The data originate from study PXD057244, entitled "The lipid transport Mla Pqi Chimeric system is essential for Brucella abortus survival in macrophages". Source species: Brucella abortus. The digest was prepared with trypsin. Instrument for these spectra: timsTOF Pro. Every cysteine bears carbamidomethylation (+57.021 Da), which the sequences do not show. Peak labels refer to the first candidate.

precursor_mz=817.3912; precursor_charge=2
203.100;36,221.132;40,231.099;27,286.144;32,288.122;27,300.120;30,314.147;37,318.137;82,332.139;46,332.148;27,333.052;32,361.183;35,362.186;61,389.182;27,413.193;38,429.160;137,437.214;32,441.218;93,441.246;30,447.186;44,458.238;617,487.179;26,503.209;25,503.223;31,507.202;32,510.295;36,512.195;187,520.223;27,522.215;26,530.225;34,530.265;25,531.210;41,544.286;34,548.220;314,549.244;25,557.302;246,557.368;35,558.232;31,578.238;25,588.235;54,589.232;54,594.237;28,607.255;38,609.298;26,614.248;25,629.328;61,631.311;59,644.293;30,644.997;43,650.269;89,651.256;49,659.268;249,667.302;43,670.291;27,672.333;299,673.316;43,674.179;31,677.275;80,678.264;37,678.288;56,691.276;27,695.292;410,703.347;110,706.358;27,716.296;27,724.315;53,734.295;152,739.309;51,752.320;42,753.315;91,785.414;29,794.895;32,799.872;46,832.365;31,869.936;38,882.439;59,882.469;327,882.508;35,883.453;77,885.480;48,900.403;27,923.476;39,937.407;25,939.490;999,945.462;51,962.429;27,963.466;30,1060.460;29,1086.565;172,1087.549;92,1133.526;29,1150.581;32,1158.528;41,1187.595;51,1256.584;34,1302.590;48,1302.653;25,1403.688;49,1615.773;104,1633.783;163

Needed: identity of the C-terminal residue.
It is arginine (R).

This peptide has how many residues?
Residue count: 15.

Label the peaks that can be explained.
361.183 -> y3 | 458.238 -> y4 | 557.302 -> y5 | 672.333 -> y6 | 785.414 -> y7 | 882.469 -> y8 | 939.490 -> y9 | 1086.565 -> y10 | 1187.595 -> y11 | 1302.653 -> y12 | 1403.688 -> y13 | 231.099 -> b2 | 332.148 -> b3 | 548.220 -> b5 | 695.292 -> b6 | 752.320 -> b7 | 962.429 -> b9 | 429.160 -> b4-H2O | 677.275 -> b6-H2O | 734.295 -> b7-H2O | 1158.528 -> b11-H2O | 203.100 -> a2 | 520.223 -> a5 | 724.315 -> a7 | 1633.783 -> prec

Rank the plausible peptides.
TETDTFGPIDVPADR
Match confidence: 0.99
Lower-ranked matches: none found

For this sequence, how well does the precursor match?
The m/z calculates to 817.3888, so the error is +2.9 ppm.

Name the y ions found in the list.
y3, y4, y5, y6, y7, y8, y9, y10, y11, y12 and y13.

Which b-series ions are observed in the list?
b2, b3, b5, b6, b7 and b9.

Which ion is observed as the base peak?
For m/z 939.490, the assignment is y9: the last 9 residues (GPIDVPADR), charge 1+.